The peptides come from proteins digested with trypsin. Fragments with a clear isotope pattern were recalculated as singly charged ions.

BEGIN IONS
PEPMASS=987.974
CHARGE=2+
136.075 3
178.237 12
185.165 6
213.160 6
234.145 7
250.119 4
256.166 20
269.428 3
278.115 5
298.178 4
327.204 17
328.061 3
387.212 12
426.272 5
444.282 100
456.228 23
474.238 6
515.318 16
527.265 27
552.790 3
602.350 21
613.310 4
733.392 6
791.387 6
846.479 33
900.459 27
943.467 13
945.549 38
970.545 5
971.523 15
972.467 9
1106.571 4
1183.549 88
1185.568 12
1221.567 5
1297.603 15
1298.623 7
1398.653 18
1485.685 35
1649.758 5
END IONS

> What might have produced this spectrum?
VLNYSTNPNEMVQFYR
P(correct): 99%

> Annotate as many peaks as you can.
Imm-Y at 136.08, a2 at 185.17, b2 at 213.16, b3 at 327.20, y4 at 613.31, y7 at 972.47, y9 at 1183.55, y10 at 1297.60, y11 at 1398.65, y12 at 1485.69

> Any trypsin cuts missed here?
There are none.

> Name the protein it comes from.
Endoribonuclease Dicer (LOC113498214, A0A7E5W011, Trichoplusia ni), residues 609 to 624; it is shared, with other genes numbering 1.

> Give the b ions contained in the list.
b2 and b3.